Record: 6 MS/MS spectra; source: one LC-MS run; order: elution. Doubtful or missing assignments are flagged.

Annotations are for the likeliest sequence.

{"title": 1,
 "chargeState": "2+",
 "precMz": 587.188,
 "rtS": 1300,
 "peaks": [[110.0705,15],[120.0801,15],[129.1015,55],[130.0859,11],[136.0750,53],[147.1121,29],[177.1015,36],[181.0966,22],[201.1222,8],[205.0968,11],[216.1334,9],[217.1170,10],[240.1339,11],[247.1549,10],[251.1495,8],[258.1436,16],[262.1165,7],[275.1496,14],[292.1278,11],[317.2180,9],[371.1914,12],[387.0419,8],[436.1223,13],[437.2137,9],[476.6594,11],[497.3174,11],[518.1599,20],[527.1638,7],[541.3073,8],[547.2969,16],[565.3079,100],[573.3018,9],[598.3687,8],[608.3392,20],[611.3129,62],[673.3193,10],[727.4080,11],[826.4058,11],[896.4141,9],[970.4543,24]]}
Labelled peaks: no assignments
Peptide call: no confident match

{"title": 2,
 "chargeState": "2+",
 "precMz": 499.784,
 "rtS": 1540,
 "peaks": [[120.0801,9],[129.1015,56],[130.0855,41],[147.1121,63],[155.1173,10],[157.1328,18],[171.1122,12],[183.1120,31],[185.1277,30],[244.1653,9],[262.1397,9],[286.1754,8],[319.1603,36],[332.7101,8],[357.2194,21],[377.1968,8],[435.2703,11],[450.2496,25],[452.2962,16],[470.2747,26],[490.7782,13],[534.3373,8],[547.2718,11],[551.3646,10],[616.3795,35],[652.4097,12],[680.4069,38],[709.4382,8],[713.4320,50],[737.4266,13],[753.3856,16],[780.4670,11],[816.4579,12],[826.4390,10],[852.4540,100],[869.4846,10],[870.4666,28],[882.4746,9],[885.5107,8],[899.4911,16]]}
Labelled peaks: no assignments
Peptide call: none found

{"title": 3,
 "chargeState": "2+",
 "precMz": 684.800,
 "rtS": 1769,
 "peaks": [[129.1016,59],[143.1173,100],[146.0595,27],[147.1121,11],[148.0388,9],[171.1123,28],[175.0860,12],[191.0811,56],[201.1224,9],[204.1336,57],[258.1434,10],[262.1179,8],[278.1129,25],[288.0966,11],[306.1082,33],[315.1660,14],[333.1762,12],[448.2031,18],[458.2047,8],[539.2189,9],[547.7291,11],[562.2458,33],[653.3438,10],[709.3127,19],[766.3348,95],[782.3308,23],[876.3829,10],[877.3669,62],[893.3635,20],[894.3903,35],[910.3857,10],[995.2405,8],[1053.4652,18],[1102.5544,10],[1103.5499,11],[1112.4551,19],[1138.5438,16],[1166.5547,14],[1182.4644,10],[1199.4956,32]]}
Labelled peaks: no assignments
Peptide call: no confident match

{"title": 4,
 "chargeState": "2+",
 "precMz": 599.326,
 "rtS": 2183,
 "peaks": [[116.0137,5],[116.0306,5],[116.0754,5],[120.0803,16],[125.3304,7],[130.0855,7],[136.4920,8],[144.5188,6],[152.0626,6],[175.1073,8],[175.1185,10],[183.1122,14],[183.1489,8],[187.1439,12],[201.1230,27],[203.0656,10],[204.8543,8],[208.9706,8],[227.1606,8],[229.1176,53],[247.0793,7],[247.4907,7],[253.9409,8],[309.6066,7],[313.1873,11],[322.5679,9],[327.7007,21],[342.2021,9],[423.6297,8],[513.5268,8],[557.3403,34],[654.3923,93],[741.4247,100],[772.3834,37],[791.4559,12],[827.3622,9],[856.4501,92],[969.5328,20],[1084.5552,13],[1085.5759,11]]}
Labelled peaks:
| m/z | ion |
|---|---|
| 856.4501 | y7 |
| 969.5328 | y8 +L |
| 1084.5552 | y9 +D |
| 229.1176 | b2 +ID |
| 342.2021 | b3 +L |
| 130.0855 | y1-NH3 |
| 772.3834 | b7-NH3 |
| 201.1230 | a2 |
| 120.0803 | imm(F) |
Peptide call: IDLKGFDYVK
Estimated confidence: very low

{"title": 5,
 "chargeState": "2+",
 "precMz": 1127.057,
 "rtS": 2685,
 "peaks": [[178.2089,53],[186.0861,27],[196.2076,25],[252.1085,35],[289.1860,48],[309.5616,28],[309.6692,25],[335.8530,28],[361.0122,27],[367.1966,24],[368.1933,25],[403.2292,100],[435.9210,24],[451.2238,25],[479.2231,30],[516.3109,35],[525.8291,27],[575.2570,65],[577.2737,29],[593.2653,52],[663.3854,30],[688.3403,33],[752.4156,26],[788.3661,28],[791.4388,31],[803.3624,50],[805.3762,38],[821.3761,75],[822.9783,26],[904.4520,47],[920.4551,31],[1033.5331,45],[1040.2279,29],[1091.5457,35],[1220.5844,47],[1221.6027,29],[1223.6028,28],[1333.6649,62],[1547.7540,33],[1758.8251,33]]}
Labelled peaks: no assignments
Peptide call: unidentified

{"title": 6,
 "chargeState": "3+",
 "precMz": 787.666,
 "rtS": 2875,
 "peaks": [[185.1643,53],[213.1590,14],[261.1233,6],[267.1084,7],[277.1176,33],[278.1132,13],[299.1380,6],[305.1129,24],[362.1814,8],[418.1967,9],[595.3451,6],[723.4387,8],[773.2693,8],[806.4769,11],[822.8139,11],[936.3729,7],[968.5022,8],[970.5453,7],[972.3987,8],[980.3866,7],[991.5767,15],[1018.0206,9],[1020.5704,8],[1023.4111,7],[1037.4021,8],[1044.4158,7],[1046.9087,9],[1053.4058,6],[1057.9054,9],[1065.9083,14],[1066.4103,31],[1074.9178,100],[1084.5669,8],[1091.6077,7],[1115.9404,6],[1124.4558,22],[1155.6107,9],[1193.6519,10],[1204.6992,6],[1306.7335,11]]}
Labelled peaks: no assignments
Peptide call: unidentified

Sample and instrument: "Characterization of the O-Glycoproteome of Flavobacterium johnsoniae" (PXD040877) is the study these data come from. Sample source (organism): Flavobacterium johnsoniae UW101. Proteins were proteolysed with trypsin. The experiment used Orbitrap Fusion Lumos as its mass spectrometer.